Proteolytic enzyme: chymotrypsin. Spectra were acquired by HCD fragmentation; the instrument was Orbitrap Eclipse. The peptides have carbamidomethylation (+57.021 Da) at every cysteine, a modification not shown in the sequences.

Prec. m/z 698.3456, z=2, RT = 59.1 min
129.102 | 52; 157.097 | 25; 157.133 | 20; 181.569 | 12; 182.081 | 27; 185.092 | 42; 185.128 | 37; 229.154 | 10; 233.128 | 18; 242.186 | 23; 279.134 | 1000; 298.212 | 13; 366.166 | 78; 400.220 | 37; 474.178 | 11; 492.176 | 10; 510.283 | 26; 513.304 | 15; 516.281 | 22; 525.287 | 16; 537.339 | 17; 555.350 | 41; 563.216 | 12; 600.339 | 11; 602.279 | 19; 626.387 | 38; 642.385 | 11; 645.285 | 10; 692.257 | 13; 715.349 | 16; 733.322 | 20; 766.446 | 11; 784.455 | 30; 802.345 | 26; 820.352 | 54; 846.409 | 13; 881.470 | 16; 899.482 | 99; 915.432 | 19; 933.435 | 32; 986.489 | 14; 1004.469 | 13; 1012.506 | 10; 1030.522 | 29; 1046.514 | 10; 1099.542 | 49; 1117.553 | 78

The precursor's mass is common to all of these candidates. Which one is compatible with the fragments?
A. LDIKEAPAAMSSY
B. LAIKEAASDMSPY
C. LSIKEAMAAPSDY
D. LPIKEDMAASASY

Best fit: B
b and y ions that find a matching peak: 1 for A, 11 for B, 2 for C and 1 for D.

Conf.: very high
Peak labels:
y1 182.081
y2 279.134
y3 366.166
b2 185.128
b3 298.212
b5 555.350
b6 626.387
b8 784.455
b9 899.482
b10 1030.522
b11 1117.553
b5-H2O 537.339
b8-H2O 766.446
b9-H2O 881.470
b10-H2O 1012.506
b11-H2O 1099.542
a2 157.133
int SP-CO 157.097
int SP 185.092
int IK 242.186
int KEAA 400.220